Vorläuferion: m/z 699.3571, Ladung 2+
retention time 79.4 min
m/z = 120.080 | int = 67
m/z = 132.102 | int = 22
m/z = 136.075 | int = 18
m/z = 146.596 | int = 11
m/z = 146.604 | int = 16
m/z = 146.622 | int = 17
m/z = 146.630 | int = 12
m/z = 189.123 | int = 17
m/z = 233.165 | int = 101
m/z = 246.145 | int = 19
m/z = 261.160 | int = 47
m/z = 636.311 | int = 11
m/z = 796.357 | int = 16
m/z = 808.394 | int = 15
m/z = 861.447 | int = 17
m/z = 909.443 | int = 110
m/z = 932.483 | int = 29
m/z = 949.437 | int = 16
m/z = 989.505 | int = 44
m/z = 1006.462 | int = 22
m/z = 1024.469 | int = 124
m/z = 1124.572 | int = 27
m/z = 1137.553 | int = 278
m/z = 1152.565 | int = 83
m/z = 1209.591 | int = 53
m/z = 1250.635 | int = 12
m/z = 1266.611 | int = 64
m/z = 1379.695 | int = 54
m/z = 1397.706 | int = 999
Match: FIIDTRDAGYGGL, 0.99
Modifications: none; Chemical formula: C63H96N16O20; Calculated monoisotopic mass: 1396.6987 Da; Mass error: +0.7 ppm; Bonds covered: 11 of 12; Protein's organism: Homo sapiens; Residues whose order the peaks leave open: R6-D7
Fragment ions: 132.10 is y1 | 189.12 is y2 | 246.15 is y3 | 808.39 is y8 | 909.44 is y9 | 1024.47 is y10 | 1137.55 is y11 | 1250.64 is y12 | 261.16 is b2 | 861.45 is b7 | 932.48 is b8 | 989.51 is b9 | 1152.57 is b10 | 1209.59 is b11 | 1266.61 is b12 | 1006.46 is y10-H2O | 233.17 is a2 | 1124.57 is a10 | 1397.71 is p | 120.08 is Imm-F | 136.08 is Imm-Y

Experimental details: The material is from Homo sapiens. Recorded for this sample: run type: fraction series; strain: SK-N-MC expressing HLA-A*02:01; material: cells; health: Ewing sarcoma; treatment: untreated; extract: HLA class I peptides (bb7.2 immunoprecipitation); fraction: 5. Sample preparation did not include digestion with a protease. Spectra were acquired on Orbitrap Fusion.